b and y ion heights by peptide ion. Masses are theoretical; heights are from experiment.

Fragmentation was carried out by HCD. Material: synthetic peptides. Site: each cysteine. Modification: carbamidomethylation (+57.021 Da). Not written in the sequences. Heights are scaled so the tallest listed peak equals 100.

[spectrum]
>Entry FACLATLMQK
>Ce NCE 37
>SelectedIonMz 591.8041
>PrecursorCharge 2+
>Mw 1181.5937
mz         Int.       Annotation
--------------------------------
147.113    75         y1
219.113    51         b2
275.171    38         y2
379.143    53         b3
406.212    58         y3
519.296    24         y4
620.344    40         y5
691.381    100        y6
804.465    41         y7
964.495    37         y8
1035.533   10         y9

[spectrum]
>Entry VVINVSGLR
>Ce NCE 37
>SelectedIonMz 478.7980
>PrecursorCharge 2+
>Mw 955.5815
mz         Int.       Annotation
--------------------------------
175.119    20         y1
199.144    49         b2
288.203    1          y2
312.228    2          b3
345.224    10         y3
432.257    38         y4
531.325    31         y5
645.368    78         y6
758.452    100        y7
857.520    10         y8

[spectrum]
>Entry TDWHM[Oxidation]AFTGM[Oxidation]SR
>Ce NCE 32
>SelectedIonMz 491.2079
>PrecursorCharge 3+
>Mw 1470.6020
mz         Int.       Annotation
--------------------------------
175.119    10         y1
205.097    2          y3++
217.082    29         b2
233.608    2          y4++
262.151    12         y2
270.614    2          b4++
284.131    8          y5++
344.131    8          b5++
357.666    1          y6++
379.650    9          b6++
409.186    11         y3
453.184    3          b7++
466.208    70         y4
535.231    27         y9++
540.220    10         b4
567.255    100        y5
628.271    12         y10++
685.784    10         y11++
687.255    14         b5
714.324    21         y6
758.293    30         b6
785.361    20         y7
905.361    5          b7
932.396    14         y8

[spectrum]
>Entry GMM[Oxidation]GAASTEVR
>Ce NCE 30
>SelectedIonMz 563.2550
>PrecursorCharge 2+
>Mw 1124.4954
mz         Int.       Annotation
--------------------------------
175.119    15         y1
189.069    15         b2
274.187    12         y2
336.105    16         b3
393.126    4          b4
403.230    5          y3
464.163    7          b5
469.224    32         y9++
504.278    14         y4
534.744    6          y10++
591.310    46         y5
662.347    85         y6
733.384    26         y7
790.405    100        y8
937.441    20         y9

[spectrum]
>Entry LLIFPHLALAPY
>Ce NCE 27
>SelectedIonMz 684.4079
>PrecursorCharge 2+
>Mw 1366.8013
mz         Int.       Annotation
--------------------------------
227.175    16         b2
279.134    100        y2
340.259    5          b3
350.171    7          y3
721.440    1          b6
784.435    1          y7
834.524    4          b7
881.488    4          y8
905.561    6          b8
1018.645   11         b9
1028.556   6          y9
1089.682   46         b10
1141.641   7          y10

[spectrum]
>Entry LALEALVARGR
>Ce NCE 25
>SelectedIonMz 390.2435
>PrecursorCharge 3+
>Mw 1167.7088
mz         Int.       Annotation
--------------------------------
185.128    11         b2
336.219    2          y6++
371.738    15         y7++
427.255    2          b4
436.259    25         y8++
492.801    100        y9++
528.320    65         y10++

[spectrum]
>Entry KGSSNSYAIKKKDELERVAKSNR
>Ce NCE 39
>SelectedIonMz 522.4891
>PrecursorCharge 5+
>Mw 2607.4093
mz         Int.       Annotation
--------------------------------
137.081    14         b3++
175.119    52         y1
186.124    7          b2
273.156    7          b3
289.162    5          y2
360.188    14         b4
376.194    16         y3
415.751    16         y7++
474.231    20         b5
480.273    11         y8++
504.289    9          y4
524.965    16         y13+++
536.815    32         y9++
561.263    34         b6
567.664    39         y14+++
575.326    14         y5
601.336    77         y10++
605.358    18         y15+++
629.037    30         y16+++
658.849    57         y11++
674.394    14         y6
683.392    11         y17+++
712.403    5          y18+++
722.897    100        y12++
724.326    2          b7
774.092    5          b21+++
779.428    7          y20+++
786.944    98         y13++
795.363    2          b8
830.495    2          y7
850.992    45         y14++
907.534    7          y15++
943.053    5          y16++

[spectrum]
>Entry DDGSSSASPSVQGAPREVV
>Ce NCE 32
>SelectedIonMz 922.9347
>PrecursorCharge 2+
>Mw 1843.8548
mz         Int.       Annotation
--------------------------------
231.061    12         b2
288.083    8          b3
375.115    10         b4
462.147    3          b5
502.298    2          y4
549.179    3          b6
569.814    8          y11++
599.351    48         y5
613.330    2          y12++
620.216    4          b7
670.388    5          y6
707.248    9          b8
727.410    37         y7
855.468    37         y8
954.537    8          y9
1041.569   8          y10
1138.621   100        y11
1225.654   42         y12
1296.691   14         y13
1383.723   11         y14
1470.755   4          y15

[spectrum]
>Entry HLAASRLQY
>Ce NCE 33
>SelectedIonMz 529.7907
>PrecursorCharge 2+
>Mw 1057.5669
mz         Int.       Annotation
--------------------------------
182.081    2          y1
251.150    98         b2
310.140    2          y2
318.682    2          b6++
322.187    6          b3
375.224    1          b7++
393.224    2          b4
439.254    6          b8++
666.357    4          y5
737.394    14         y6
808.431    100        y7
921.515    41         y8

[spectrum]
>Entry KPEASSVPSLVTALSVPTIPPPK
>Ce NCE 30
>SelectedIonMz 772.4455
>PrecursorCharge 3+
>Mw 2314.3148
mz         Int.       Annotation
--------------------------------
147.113    1          y1
226.155    3          b2
244.166    6          y2
341.218    13         y3
355.198    5          b3
375.231    3          y7++
438.271    100        y4
442.230    2          b9++
498.772    7          b10++
548.306    9          b11++
598.830    14         b12++
600.299    1          b6
634.348    4          b13++
690.890    3          b14++
699.367    25         b7
734.406    3          b15++
749.456    61         y7
848.524    11         y8
883.452    7          b9
935.556    24         y9
996.536    16         b10
1048.640   12         y10
1095.604   11         b11
1119.677   4          y11
1196.652   3          b12
1220.725   6          y12
1267.689   4          b13
1566.874   2          b16

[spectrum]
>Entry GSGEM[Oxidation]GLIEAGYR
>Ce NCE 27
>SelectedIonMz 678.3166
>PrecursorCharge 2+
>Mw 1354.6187
mz         Int.       Annotation
--------------------------------
145.061    1          b2
175.119    8          y1
331.125    11         b4
338.182    4          y2
395.204    27         y3
466.241    39         y4
478.160    11         b5
513.258    17         y9++
535.182    3          b6
577.779    4          y10++
595.283    84         y5
606.290    9          y11++
648.266    13         b7
649.806    5          y12++
708.367    100        y6
761.350    8          b8
821.452    21         y7
878.473    89         y8
890.392    4          b9
1025.508   37         y9
1154.551   3          y10
1211.573   2          y11

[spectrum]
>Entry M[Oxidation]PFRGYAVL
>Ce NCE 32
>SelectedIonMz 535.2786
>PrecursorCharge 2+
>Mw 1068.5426
mz         Int.       Annotation
--------------------------------
132.102    29         y1
231.170    15         y2
245.095    2          b2
303.147    1          b5++
384.679    17         b6++
392.164    1          b3
420.197    41         b7++
469.731    4          b8++
548.265    2          b4
605.286    3          b5
678.393    3          y6
768.350    16         b6
825.462    7          y7
839.387    100        b7
922.515    13         y8
938.455    27         b8